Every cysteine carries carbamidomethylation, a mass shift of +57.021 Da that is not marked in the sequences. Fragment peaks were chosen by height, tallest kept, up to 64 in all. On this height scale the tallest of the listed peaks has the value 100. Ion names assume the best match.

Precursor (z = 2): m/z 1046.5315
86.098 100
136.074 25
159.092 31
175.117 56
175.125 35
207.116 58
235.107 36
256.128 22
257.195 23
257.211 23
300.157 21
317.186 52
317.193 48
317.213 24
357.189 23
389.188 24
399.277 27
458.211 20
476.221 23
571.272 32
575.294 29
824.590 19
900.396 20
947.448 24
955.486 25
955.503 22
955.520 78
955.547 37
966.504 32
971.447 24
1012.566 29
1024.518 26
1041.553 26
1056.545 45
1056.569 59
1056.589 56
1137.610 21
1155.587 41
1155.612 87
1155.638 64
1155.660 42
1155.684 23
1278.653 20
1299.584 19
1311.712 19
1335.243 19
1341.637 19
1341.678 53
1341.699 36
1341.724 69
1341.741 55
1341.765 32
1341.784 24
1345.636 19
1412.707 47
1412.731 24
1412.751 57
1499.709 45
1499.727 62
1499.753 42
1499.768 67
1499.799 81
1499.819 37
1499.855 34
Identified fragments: 175.117 -> y1 | 317.193 -> y3 | 955.520 -> y9 | 1056.569 -> y10 | 1155.638 -> y11 | 1341.724 -> y12 | 1412.751 -> y13 | 1499.799 -> y14 | 235.107 -> b2 | 207.116 -> a2 | 300.157 -> int ALD | 357.189 -> int AWV | 86.098 -> imm. L/I | 159.092 -> imm. W
Proposed sequence: SFATSVSAWVTPLEALDAAR
Est. probability: 90%
Mods: none; Theoretical neutral mass: 2091.0637 Da; Cleavages seen: 9 of 19; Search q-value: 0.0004; Observed mass: 2091.048 Da; Residues whose order the peaks leave open: S1-F2, A3-V6, P12-D17

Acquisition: The biological source of the sample is Streptomyces globisporus. Protein digestion was performed with trypsin. Analysis was carried out on TripleTOF 5600.